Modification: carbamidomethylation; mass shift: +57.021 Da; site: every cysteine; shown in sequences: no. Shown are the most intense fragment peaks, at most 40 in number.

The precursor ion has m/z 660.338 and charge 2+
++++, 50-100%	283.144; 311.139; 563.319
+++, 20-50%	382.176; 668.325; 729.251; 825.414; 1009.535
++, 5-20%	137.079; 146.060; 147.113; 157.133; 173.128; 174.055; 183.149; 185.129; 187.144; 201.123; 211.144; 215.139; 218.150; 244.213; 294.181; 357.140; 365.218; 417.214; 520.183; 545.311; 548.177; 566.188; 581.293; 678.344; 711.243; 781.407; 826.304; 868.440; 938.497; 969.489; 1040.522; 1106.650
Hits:
#1 FYALFDPTFAK (firm, 99%)
Formula: C67H90N12O16 | Explained intensity: 59% | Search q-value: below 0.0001 | Protein: dolichyl-diphosphooligosaccharide--protein glycotransferase (EHI_011940, C4LTI8) | Location: 324-334 | Precursor neutral mass: 1318.661 Da
Matched peaks: 147.113: y1 | 218.150: y2 | 365.218: y3 | 563.319: y5 | 678.344: y6 | 825.414: y7 | 938.497: y8 | 1009.535: y9 | 311.139: b2 | 382.176: b3 | 201.123: y2-NH3 | 545.311: y5-H2O | 283.144: a2 | 157.133: internal AL-CO | 185.129: internal AL | 417.214: internal PTFA

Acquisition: This one is from Entamoeba histolytica HM-1:IMSS. Sample details: strain: HM-1:IMSS; material: trophozoites; genotype: HA-EhRacM overexpression; treatment: DSP crosslinking; medium: BIS medium; extract: anti-HA co-immunoprecipitation eluate. Proteins were subjected to digestion with trypsin. The spectra were recorded on Orbitrap Fusion Lumos.